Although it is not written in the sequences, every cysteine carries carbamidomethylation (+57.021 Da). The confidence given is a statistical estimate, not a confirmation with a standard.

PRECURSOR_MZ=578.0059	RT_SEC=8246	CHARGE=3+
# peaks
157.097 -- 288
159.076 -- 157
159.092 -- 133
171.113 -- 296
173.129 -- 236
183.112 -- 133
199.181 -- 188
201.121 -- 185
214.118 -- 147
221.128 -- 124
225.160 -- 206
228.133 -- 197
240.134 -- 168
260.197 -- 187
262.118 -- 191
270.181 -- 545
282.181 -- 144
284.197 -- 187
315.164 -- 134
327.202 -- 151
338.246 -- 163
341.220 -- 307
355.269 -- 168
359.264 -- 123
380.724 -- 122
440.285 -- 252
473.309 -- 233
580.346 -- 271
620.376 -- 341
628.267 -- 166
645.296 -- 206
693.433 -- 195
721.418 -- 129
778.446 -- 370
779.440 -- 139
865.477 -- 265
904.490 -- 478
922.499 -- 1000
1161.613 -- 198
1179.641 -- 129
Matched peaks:
- b2, 157.097
- GT internal, 159.076
- GL internal, 171.113
- TV-CO internal, 173.129
- TV-H2O internal, 183.112
- TV internal, 201.121
- NV internal, 214.118
- GIG internal, 228.133
- y2, 260.197
- FN internal, 262.118
- b3, 270.181
- GLL internal, 284.197
- GTVG internal, 315.164
- NVL internal, 327.202
- GLLG internal, 341.220
- y3, 359.264
- y7-H2O 2+, 380.724
- b5, 440.285
- y4, 473.309
- y5, 620.376
- b8-H2O, 693.433
- y6, 721.418
- y7, 778.446
- y8, 865.477
- y9-H2O, 904.490
- y9, 922.499
- y12, 1179.641
Peptide: VGLLGIGTVGSGTFNVLK 99%
Modified residues: none
Explained intensity: 75%
Order not fixed by the main ion series: V1-G2, L4-G5, G7-V9, L17-K18

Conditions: Biological source: Cupriavidus metallidurans CH34. Sample conditions: medium: Tris-buffered mineral salt medium with sodium gluconate. Protease for the digest: trypsin. Run on Orbitrap Exploris 480, fragmented with HCD.